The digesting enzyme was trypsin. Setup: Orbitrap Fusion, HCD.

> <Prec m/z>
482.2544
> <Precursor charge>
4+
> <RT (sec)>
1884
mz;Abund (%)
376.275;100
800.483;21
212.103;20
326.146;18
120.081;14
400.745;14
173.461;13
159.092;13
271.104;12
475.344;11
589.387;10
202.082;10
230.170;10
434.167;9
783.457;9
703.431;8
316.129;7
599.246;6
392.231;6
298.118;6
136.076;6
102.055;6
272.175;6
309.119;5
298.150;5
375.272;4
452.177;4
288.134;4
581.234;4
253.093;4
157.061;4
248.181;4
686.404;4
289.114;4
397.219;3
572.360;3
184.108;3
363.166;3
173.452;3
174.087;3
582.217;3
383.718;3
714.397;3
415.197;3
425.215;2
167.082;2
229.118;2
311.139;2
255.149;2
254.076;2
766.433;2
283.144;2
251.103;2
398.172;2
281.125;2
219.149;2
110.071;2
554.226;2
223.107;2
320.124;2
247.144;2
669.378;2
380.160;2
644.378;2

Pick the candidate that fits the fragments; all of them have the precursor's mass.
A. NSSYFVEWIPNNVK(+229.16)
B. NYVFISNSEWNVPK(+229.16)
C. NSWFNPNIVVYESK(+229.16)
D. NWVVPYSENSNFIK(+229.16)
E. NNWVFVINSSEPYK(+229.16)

The peptide is NSSYFVEWIPNNVK(+229.16) (A).

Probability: 99%
Fragment assignments:
mz,ion
102.055,imm. E
120.081,imm. F
136.076,imm. Y
159.092,imm. W
174.087,a2
184.108,int(PN-CO)
202.082,b2
212.103,int(PN)
219.149,int(FV-CO)
223.107,int(SY-CO)
229.118,int(VE)
230.170,whole tag
247.144,int(FV)
251.103,int(SY)
271.104,b3-H2O
283.144,int(YF-CO)
288.134,int(EW-CO)
289.114,b3
298.118,int(EW-H2O)
311.139,int(YF)
316.129,int(EW)
326.146,int(PNN)
376.275,y1
380.160,int(SYF-H2O)
392.231,y5-NH3²⁺
398.172,int(SYF)
400.745,y5²⁺
415.197,int(VEW)
425.215,int(PNNV)
434.167,b4-H2O
452.177,b4
475.344,y2
572.360,y3-NH3
581.234,b5-H2O
582.217,b5-NH3
589.387,y3
599.246,b5
686.404,y4-NH3
703.431,y4
783.457,y5-NH3
800.483,y5